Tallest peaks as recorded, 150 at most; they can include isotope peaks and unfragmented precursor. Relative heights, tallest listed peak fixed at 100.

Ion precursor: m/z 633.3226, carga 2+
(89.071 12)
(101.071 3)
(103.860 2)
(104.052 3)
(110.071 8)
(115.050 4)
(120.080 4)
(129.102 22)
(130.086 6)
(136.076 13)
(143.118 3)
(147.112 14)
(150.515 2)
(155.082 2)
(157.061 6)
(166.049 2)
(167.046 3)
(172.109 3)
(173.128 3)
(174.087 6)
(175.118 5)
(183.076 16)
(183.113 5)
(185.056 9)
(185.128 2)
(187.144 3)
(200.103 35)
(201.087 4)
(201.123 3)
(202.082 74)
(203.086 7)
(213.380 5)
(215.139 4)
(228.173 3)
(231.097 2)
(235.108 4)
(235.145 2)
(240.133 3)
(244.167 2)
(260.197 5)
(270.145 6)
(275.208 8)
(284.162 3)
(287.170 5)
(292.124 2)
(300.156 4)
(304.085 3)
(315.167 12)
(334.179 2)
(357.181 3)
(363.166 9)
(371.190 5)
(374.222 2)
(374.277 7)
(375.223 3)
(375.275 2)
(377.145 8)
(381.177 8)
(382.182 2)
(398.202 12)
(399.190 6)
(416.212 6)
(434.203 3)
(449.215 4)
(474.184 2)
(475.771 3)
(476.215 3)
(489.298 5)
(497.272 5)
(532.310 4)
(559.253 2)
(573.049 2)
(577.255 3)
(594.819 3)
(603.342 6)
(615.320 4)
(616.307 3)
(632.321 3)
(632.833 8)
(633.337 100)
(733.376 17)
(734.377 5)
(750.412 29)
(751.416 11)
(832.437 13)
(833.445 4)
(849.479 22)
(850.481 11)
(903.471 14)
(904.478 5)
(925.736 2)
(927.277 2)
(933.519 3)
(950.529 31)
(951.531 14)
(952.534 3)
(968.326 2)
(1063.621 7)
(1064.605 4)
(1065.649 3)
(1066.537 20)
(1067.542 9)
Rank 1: AQYAVTEQDLK
Est. probability: 99%
Mods: none
Molecular formula: C55H88N14O20
Error: +0.6 ppm
Protein match: TolC family protein (V1I91_01380, A0ABU7IP15)
Position in protein: 158-168
Precursor neutral mass: 1264.631 Da
Stretches of unproven order: A1-Q2, T6-Q8
Peak annotations: 101.071 = immonium Q, 129.102 = y1-H2O, 130.086 = y1-NH3, 136.076 = immonium Y, 147.112 = y1, 172.109 = a2, 183.076 = b2-NH3, 200.103 = b2, 260.197 = y2, 363.166 = b3, 375.223 = y3, 434.203 = b4, 474.184 = internal TEQD, 616.307 = b6-H2O, 733.376 = y6, 734.377 = y6+i, 832.437 = y7, 833.445 = y7+i, 903.471 = y8, 904.478 = y8+i, 1066.537 = y9, 1067.542 = y9+i
Apparently also in the isolation window: SNLTVFNDVKK, charge 2, m/z 632.85; its peaks: 202.082 = b2, 275.208 = y2, 315.167 = b3, 374.277 = y3, 416.212 = b4, 603.342 = y5, 750.412 = y6, 849.479 = y7, 950.529 = y8

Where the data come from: Species of origin: Maribacter sp. MAR_2009_72. Sample conditions: strain: MAR_2009_72 (DSM 29384); material: cells; medium: HaHa_100V with 0.3 g/L casamino acids; treatment: galactose; dose: 2 g/L; time: harvest at OD600 0.25. Protease used: trypsin. Instrument: Q Exactive HF (fragmentation by HCD).